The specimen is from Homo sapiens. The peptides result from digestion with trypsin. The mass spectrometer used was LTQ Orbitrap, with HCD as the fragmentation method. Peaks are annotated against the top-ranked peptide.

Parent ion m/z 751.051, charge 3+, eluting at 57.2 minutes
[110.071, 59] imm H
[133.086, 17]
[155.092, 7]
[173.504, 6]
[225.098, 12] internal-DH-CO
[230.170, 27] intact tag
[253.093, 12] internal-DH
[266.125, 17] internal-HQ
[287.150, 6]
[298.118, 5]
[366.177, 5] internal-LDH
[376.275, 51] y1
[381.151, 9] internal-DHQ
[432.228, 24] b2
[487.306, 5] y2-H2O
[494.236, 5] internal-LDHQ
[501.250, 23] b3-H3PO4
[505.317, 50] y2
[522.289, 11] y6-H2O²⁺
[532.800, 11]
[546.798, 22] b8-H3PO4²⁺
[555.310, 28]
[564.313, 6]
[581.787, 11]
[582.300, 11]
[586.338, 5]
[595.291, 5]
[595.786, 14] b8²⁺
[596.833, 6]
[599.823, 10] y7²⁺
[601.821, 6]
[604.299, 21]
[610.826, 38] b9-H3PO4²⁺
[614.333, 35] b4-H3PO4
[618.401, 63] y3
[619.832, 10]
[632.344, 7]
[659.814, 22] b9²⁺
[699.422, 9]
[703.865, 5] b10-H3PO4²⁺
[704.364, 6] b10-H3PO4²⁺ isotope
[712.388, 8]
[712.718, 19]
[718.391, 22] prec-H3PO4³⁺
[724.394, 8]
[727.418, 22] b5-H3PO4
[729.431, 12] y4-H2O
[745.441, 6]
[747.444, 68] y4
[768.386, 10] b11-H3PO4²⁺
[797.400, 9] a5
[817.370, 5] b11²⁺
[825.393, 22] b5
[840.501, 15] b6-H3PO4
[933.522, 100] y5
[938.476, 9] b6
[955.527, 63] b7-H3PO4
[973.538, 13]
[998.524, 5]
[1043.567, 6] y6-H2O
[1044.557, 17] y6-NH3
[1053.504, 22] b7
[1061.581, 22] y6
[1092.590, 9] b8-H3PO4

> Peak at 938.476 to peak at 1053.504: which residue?
Difference 115.028, in line with aspartate (D) (residue mass 115.027).

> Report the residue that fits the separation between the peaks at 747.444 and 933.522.
gap=186.078; residue=tryptophan (W); residue mass=186.079

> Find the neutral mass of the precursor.
Multiplying (m/z − 1.00728) by 3 gives a neutral mass of 2250.131 Da.

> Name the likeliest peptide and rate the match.
[+229.1629]-SDS[+79.9663]LILDHQWELEK[+229.1629]
Reliability: strong
Not ruled out: [+229.1629]-S[+79.9663]DSLILDHQWELEK[+229.1629] (very weak)
The site of the modification is ambiguous.

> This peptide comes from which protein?
Kinesin-like protein KIF1A (KIF1A, Q12756), residues 1368 to 1381.

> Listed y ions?
y1, y2, y3, y4, y5, y6 and y7.

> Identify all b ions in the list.
b2, b5, b6, b7, b8, b9 and b11.

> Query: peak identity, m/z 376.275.
The m/z 376.275 peak is y1, meaning the last residue (K), charge 1+.